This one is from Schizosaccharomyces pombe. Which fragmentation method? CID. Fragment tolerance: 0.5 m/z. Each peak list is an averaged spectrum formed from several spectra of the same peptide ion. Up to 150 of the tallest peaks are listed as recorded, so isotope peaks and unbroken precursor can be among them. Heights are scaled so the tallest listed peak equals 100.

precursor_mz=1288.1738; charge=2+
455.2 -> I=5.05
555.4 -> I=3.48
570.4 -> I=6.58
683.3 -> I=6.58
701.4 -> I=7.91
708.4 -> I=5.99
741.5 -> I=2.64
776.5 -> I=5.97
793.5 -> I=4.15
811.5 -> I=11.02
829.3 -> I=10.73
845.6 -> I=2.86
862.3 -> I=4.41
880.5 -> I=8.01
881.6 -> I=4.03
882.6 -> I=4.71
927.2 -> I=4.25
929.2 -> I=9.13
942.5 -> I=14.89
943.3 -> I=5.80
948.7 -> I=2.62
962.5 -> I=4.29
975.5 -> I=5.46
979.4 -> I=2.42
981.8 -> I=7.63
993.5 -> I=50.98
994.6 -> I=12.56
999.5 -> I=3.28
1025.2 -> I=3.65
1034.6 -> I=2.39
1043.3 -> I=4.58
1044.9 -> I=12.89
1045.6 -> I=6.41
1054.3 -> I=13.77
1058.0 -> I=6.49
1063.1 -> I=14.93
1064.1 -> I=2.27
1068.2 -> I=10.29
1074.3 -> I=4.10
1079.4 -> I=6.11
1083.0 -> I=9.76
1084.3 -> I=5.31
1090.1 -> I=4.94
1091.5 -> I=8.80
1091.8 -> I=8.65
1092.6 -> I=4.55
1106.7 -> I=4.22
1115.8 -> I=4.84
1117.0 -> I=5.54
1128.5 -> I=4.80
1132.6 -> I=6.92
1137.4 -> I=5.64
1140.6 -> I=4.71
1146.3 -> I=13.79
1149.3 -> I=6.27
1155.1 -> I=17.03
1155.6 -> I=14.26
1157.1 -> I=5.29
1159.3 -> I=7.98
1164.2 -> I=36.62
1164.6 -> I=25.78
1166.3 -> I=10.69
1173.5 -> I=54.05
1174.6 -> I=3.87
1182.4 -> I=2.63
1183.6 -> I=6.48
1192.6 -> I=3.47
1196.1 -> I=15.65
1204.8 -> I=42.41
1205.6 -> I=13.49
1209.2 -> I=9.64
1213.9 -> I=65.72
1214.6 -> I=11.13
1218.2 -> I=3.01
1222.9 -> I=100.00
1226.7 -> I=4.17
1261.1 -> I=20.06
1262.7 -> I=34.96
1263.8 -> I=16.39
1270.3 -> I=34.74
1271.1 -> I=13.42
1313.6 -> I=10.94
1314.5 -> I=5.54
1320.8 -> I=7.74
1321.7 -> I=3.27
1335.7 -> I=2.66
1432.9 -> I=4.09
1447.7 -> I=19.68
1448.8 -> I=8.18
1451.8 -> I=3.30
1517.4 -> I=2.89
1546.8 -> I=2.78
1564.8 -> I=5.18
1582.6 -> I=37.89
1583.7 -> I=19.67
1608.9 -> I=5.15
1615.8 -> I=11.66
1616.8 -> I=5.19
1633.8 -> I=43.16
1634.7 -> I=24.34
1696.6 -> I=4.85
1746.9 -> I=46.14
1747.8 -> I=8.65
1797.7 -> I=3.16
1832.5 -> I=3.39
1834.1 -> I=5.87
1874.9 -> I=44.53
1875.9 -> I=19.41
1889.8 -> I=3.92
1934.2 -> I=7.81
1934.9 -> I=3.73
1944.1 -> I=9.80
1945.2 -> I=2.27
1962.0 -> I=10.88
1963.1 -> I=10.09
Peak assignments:
  701.4 y6
  829.3 y7
  942.5 y8
  1128.5 y10
  1313.6 y12
  1582.6 y15
  555.4 b5
  880.5 b8
  993.5 b9
  1262.7 b12
  1447.7 b14
  1633.8 b16
  1746.9 b17
  1874.9 b18
  1962.0 b19
  1063.1 b20++
  1091.5 b21++
  1173.5 b22++
  683.3 y6-H2O
  1564.8 y15-H2O
  975.5 b9-H2O
  1615.8 b16-H2O
  1164.2 b22-H2O++
  1222.9 b23++ or y23-H2O++
  881.6 b8 isotope
  994.6 b9 isotope
  1263.8 b12 isotope
  1314.5 y12 isotope
  1448.8 b14 isotope
  1583.7 y15 isotope
  1634.7 b16 isotope
  1747.8 b17 isotope
  1875.9 b18 isotope
  1963.1 b19 isotope
Possible identities:
1. LSQIISTHLPGDGQSVLQSYGYVI: firm
Molecular formula: C116H183N29O37
Calculated monoisotopic mass: 2574.3330 Da
Intensity explained: 52%
Cleavages seen: 12 of 23
Protein match: Importin-alpha re-exporter (kap109, O13671)
Protein positions: 944-967
Order not shown by the fragments: L1-I5, S6-H8, P10-D12, G13-Q14, S15-V16, V23-I24